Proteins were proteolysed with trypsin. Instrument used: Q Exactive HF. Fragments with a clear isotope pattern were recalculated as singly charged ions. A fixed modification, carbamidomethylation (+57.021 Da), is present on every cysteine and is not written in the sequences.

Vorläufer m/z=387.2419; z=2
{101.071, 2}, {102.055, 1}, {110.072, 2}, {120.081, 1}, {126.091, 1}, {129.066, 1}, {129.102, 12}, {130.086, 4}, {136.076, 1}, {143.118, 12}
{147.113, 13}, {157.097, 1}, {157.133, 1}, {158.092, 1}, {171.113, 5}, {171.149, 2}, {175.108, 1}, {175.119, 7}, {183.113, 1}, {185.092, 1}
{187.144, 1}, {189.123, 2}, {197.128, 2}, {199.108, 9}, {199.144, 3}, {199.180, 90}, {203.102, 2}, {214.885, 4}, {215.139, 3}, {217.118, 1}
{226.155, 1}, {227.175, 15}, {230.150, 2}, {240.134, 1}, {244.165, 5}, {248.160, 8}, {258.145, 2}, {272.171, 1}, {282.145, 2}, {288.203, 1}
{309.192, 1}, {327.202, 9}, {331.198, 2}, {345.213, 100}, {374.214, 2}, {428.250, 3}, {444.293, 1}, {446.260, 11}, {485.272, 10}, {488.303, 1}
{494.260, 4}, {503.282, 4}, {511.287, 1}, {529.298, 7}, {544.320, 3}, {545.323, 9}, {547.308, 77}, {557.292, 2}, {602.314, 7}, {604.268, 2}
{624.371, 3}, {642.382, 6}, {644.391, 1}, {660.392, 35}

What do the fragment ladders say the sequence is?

The precursor at m/z 387.2419, charge 2+, has a neutral mass of 772.469 Da.

y series, read from the C-terminus, beginning at water plus a proton (19.018):
y1 147.113: +128.095 = K
y2 248.160: +101.047 = T
y3 345.213: +97.053 = P
y4 446.260: +101.047 = T
y5 547.308: +101.048 = T
y6 660.392: +113.084 = L/I
Whole peptide (MH+) minus the last y ion: 113.08 = L/I

The matched sequence, IITTPTK, has a theoretical mass of 772.469 Da. Note that the steps do not separate L from I.

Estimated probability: 0.99
Ions assigned: 147.113 -> y_1, 248.160 -> y_2, 345.213 -> y_3, 446.260 -> y_4, 547.308 -> y_5, 660.392 -> y_6, 227.175 -> b_2, 129.102 -> y_1-H2O, 130.086 -> y_1-NH3, 230.150 -> y_2-H2O, 327.202 -> y_3-H2O, 428.250 -> y_4-H2O, 529.298 -> y_5-H2O, 642.382 -> y_6-H2O, 199.180 -> a_2, 171.113 -> internal TP-CO, 175.108 -> internal TT-CO, 185.092 -> internal TT-H2O, 187.144 -> internal IT-CO, 197.128 -> internal IT-H2O, 199.108 -> internal TP, 203.102 -> internal TT, 215.139 -> internal IT